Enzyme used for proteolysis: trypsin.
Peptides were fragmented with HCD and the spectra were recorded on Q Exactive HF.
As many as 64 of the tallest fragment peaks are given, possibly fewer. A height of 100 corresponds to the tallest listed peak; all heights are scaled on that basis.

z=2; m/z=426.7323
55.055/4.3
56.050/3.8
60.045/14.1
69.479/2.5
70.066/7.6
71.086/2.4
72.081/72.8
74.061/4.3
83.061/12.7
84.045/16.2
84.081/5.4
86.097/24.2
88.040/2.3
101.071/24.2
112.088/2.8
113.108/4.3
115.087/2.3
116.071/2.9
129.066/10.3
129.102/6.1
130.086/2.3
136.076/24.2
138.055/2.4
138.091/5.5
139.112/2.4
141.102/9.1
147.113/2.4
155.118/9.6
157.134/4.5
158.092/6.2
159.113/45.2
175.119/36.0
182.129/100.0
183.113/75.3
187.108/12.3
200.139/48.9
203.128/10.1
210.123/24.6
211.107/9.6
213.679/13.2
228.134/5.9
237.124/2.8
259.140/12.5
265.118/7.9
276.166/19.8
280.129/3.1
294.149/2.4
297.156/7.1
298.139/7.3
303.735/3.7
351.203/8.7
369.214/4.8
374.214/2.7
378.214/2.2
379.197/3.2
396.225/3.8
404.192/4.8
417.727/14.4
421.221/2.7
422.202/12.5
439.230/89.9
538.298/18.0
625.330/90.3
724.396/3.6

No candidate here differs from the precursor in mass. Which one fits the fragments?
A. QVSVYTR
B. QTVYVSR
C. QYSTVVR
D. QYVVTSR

Option: A; peptide: QVSVYTR. Number of matched b and y ions: 7 for A, 2 for B, 2 for C and 2 for D.

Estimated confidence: near certain
Fragment matches:
- 60.045: imm S
- 72.081: imm V
- 74.061: imm T
- 84.045: imm Q-NH3
- 101.071: a1
- 112.088: imm R-NH3
- 136.076: imm Y
- 158.092: y1-NH3
- 159.113: internal VS-CO
- 175.119: y1
- 187.108: internal VS
- 200.139: a2
- 210.123: b2-H2O
- 211.107: b2-NH3
- 228.134: b2
- 237.124: internal YT-CO
- 259.140: y2-NH3
- 265.118: internal YT
- 276.166: y2
- 297.156: b3-H2O
- 298.139: b3-NH3
- 396.225: b4-H2O
- 417.727: precursor-H2O(2+)
- 421.221: y3-H2O
- 422.202: y3-NH3
- 439.230: y3
- 538.298: y4
- 625.330: y5
- 724.396: y6